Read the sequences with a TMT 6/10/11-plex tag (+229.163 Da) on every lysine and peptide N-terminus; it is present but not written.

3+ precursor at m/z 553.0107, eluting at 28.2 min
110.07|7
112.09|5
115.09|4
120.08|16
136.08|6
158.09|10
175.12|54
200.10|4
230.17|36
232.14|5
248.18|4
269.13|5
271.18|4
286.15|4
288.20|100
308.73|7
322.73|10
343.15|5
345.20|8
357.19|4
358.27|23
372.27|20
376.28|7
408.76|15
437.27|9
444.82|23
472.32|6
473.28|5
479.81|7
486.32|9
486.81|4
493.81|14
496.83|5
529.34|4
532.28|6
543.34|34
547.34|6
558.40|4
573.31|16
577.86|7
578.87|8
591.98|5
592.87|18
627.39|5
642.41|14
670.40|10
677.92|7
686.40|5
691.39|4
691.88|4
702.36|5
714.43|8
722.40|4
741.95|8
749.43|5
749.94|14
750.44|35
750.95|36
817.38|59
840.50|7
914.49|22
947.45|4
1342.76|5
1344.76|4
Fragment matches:
y1: 175.12
y4: 473.28
y6: 686.40
y8: 914.49
b2^2: 322.73
b3^2: 372.27
b5^2: 486.32
b6^2: 543.34
b7^2: 592.87
b8^2: 642.41
b9^2: 677.92
b10^2: 741.95
y1-17: 158.09
y2-17: 286.15
y3-17: 357.19
p-17^3: 547.34
internal PMN: 343.15
imm R-17: 112.09
intact tag: 230.17
Top hit: GKVPMNVVAQR (near certain)
Mass error: +11.6 ppm
Explained intensity: 34%
Cleavages seen: 8 of 10
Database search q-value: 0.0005
Precursor neutral mass: 1656.010 Da
Order not fixed by the main ion series: G1-K2, P4-M5

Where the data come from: Digestion enzyme: trypsin. For these spectra the fragmentation method was HCD.